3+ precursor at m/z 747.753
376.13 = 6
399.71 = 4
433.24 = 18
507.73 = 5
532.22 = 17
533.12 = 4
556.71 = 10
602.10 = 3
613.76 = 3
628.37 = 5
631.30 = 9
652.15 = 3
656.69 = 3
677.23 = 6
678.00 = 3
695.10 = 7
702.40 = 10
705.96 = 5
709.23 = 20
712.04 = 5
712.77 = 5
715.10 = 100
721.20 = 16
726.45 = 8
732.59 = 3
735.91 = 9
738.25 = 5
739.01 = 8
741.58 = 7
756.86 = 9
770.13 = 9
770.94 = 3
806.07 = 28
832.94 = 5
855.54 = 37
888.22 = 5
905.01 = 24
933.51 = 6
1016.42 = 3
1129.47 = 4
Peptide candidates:
1. [TMT6plex]-K[TMT6plex]AAS[Phospho]TDLGAGEAVVGK[TMT6plex]	85%
2. [TMT6plex]-K[TMT6plex]AAST[Phospho]DLGAGEAVVGK[TMT6plex]	15%
Positional isomers that this scan does not fully resolve.
Monoisotopic mass: 2240.2386 Da
Explained intensity: 75%
Bonds covered: 9 of 15
Protein's organism: Mus musculus
Residues the ladder does not order: K1-D6, G8-A9
Annotation for the first candidate: 376.13 [y1 +K[TMT6plex]]; 433.24 [y2 +G]; 532.22 [y3 +V]; 631.30 [y4 +V]; 702.40 [y5 +A]; 1016.42 [y9]; 1129.47 [y10 +L]; 677.23 [b9²⁺]; 705.96 [b10²⁺ +G]; 770.13 [b11²⁺ +E]; 806.07 [b12²⁺ +A]; 855.54 [b13²⁺ +V]; 905.01 [b14²⁺ +V]; 933.51 [b15²⁺ +G]; 399.71 [b4-H3PO4²⁺]; 507.73 [b6-H3PO4²⁺]; 628.37 [b9-H3PO4²⁺]; 656.69 [b10-H3PO4²⁺]; 721.20 [b11-H3PO4²⁺]; 756.86 [y13²⁺ or b12-H3PO4²⁺]; 715.10 [p-H3PO4³⁺]; 533.12 [y3+i]

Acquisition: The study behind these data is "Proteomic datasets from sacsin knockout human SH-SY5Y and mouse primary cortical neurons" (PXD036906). The sample under study is from Mus musculus. Digestion was done with trypsin. Which fragmentation method? CID. Fragment tolerance: 0.5 m/z.